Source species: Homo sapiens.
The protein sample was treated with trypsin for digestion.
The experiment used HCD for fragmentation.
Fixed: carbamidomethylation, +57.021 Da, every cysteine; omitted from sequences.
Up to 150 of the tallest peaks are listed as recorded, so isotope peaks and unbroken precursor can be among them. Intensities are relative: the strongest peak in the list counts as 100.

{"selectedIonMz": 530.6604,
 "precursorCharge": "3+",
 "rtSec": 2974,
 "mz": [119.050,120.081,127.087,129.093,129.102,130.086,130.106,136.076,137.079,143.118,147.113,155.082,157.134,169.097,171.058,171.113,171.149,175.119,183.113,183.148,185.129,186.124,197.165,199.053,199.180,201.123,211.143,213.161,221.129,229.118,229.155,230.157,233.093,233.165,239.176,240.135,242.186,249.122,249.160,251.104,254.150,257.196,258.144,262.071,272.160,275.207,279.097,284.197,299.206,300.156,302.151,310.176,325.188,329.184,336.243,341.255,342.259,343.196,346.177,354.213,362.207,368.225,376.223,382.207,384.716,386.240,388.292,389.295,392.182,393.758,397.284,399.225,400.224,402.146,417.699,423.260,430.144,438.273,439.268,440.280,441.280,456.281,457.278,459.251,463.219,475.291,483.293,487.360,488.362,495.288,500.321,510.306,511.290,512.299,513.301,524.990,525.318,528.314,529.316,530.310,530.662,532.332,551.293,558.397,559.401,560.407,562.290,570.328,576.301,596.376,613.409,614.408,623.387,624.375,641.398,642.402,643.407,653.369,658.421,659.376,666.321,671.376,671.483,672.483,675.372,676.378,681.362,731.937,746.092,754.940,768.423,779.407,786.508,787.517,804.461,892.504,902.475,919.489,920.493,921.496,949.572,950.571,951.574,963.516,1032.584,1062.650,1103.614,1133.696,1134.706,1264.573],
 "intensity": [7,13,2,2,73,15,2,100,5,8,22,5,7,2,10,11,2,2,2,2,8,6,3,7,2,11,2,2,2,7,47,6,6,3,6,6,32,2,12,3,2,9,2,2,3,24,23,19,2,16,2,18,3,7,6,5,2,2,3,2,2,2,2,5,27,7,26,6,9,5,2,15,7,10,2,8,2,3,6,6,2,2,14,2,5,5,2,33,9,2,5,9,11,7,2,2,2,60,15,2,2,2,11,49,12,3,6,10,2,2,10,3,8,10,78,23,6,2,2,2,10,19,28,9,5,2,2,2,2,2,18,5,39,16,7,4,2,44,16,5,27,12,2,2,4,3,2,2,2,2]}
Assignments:
- y1, 147.113
- y2, 275.207
- y3, 388.292
- y4, 487.360
- y5, 558.397
- y6, 671.483
- y6++, 336.243
- y7, 786.508
- y7++, 393.758
- y8, 949.572
- y8++, 475.291
- y9, 1062.650
- y10, 1133.696
- b2, 186.124
- b4, 386.240
- b5, 457.278
- b6, 528.314
- b7, 641.398
- b8, 804.461
- b9, 919.489
- b11, 1103.614
- y1-H2O, 129.102
- y1-NH3, 130.086
- y2-H2O, 257.196
- b2-NH3, 169.097
- b4-H2O, 368.225
- b5-H2O, 439.268
- b6-H2O, 510.306
- b6-NH3, 511.290
- b7-H2O, 623.387
- b7-NH3, 624.375
- a6, 500.321
- parent+++, 530.662
- AV-CO internal, 143.118
- LA-CO internal, 157.134
- AV internal, 171.113
- SL-H2O internal, 183.113
- LA internal, 185.129
- SL internal, 201.123
- VL internal, 213.161
- DL internal, 229.118
- GSL-H2O internal, 240.135
- LK internal, 242.186
- YD-CO internal, 251.104
- SLA-H2O internal, 254.150
- GSL internal, 258.144
- SLA internal, 272.160
- YD internal, 279.097
- LAV internal, 284.197
- DLA internal, 300.156
- GSLA internal, 329.184
- VLK internal, 341.255
- SLAA internal, 343.196
- LYD internal, 392.182
- LAVL internal, 397.284
- DLAV internal, 399.225
- ALYD internal, 463.219
- immonium Y, 136.076
- y1-H2O M+1, 130.106
- immonium Y M+1, 137.079
- VLK internal M+1, 342.259
- y3 M+1, 389.295
- DLAV internal M+1, 400.224
- y4 M+1, 488.362
- b6 M+1, 529.316
- y5 M+1, 559.401
- y5 M+2, 560.407
- b7 M+1, 642.402
- b7 M+2, 643.407
- y6 M+1, 672.483
- y7 M+1, 787.517
- b9 M+1, 920.493
- b9 M+2, 921.496
- y8 M+1, 950.571
- y8 M+2, 951.574
- y10 M+1, 1134.706
Likeliest peptide: KGSLAALYDLAVLKK
Probability correct: 0.99
Modifications: none
Molecular formula: C74H128N18O20
Monoisotopic mass: 1588.9552 Da
Precursor error: +2.6 ppm
Protein match: Nuclear factor related to kappa-B-binding protein (NFRKB, Q6P4R8)
Protein positions: 296-310
Taxon: Homo sapiens
Stretches of unproven order: K1-G2, S3-L4